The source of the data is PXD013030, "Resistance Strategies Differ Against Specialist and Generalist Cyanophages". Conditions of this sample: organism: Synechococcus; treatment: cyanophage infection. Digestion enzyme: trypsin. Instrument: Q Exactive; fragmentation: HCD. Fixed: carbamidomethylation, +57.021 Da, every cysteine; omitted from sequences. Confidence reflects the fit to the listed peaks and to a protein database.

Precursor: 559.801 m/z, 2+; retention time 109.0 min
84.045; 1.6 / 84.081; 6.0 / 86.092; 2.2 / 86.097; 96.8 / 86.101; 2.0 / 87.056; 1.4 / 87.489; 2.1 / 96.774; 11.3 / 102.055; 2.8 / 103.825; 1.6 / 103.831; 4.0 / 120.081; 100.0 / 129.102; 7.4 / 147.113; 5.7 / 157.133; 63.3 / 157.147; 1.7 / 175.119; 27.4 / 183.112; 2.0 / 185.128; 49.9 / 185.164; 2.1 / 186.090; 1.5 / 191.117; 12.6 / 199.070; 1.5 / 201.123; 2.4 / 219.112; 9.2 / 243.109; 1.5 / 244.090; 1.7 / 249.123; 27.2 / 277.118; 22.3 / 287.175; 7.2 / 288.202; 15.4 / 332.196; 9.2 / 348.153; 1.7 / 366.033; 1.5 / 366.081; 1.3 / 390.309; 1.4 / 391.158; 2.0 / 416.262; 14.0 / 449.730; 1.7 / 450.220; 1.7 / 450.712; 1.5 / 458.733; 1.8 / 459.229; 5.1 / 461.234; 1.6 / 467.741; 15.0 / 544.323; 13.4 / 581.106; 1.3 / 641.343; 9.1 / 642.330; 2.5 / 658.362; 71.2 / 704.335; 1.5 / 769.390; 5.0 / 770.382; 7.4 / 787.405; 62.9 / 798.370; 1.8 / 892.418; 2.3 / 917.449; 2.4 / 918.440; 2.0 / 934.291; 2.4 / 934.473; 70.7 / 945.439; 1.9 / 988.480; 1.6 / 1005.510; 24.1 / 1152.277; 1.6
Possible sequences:
* LAFENQQLR, 99%
Molecular formula: C49H79N15O15; Bond coverage: 8 of 8; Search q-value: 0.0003
Marked peaks:
84.045; 1.6 Imm-E-H2O / 84.081; 6.0 none / 86.092; 2.2 none / 86.097; 96.8 Imm-L/I / 86.101; 2.0 none / 87.056; 1.4 Imm-N / 87.489; 2.1 none / 96.774; 11.3 none / 102.055; 2.8 Imm-E / 103.825; 1.6 none / 103.831; 4.0 none / 120.081; 100.0 Imm-F / 129.102; 7.4 none / 147.113; 5.7 none / 157.133; 63.3 a2+ / 157.147; 1.7 none / 175.119; 27.4 y1+ / 183.112; 2.0 none / 185.128; 49.9 b2+ / 185.164; 2.1 none / 186.090; 1.5 none / 191.117; 12.6 internal-AF-CO / 199.070; 1.5 none / 201.123; 2.4 none / 219.112; 9.2 internal-AF / 243.109; 1.5 internal-NQ / 244.090; 1.7 none / 249.123; 27.2 internal-FE-CO / 277.118; 22.3 internal-FE / 287.175; 7.2 none / 288.202; 15.4 y2+ / 332.196; 9.2 b3+ / 348.153; 1.7 internal-AFE / 366.033; 1.5 none / 366.081; 1.3 none / 390.309; 1.4 none / 391.158; 2.0 internal-FEN / 416.262; 14.0 y3+ / 449.730; 1.7 none / 450.220; 1.7 none / 450.712; 1.5 none / 458.733; 1.8 y7-H2O++ / 459.229; 5.1 y7-NH3++ / 461.234; 1.6 b4+ / 467.741; 15.0 y7++ / 544.323; 13.4 y4+ / 581.106; 1.3 none / 641.343; 9.1 none / 642.330; 2.5 none / 658.362; 71.2 y5+ / 704.335; 1.5 none / 769.390; 5.0 y6-H2O+ / 770.382; 7.4 y6-NH3+ / 787.405; 62.9 y6+ / 798.370; 1.8 none / 892.418; 2.3 none / 917.449; 2.4 y7-NH3+ / 918.440; 2.0 none / 934.291; 2.4 none / 934.473; 70.7 y7+ / 945.439; 1.9 none / 988.480; 1.6 y8-NH3+ / 1005.510; 24.1 y8+ / 1152.277; 1.6 none